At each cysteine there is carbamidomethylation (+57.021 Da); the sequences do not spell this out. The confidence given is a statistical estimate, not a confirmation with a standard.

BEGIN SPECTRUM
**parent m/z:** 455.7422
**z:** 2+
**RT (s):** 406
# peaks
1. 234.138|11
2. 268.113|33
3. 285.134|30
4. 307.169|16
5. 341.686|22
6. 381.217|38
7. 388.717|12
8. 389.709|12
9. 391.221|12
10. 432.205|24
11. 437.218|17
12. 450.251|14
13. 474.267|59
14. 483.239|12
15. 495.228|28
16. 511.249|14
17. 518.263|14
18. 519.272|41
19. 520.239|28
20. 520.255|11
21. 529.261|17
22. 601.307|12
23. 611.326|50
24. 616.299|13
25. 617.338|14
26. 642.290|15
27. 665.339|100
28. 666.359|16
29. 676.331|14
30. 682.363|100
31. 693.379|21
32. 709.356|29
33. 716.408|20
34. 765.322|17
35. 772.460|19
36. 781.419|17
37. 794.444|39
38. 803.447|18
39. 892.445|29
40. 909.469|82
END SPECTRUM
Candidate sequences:
1. EVAHDLAR [98%]
Modified residues: none | Chemical formula: C38H63N13O13 | Intensity explained: 25% | Cleavages seen: 4 of 7 | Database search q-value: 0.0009 | Order taken from the database: D5-R8
Peak annotations: 474.267: y4+, 611.326: y5+, 682.363: y6+, 341.686: y6++, 781.419: y7+, 391.221: y7++, 437.218: b4+

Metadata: Sample organism: Adineta vaga. Protease used: trypsin. MS/MS acquired on timsTOF Pro.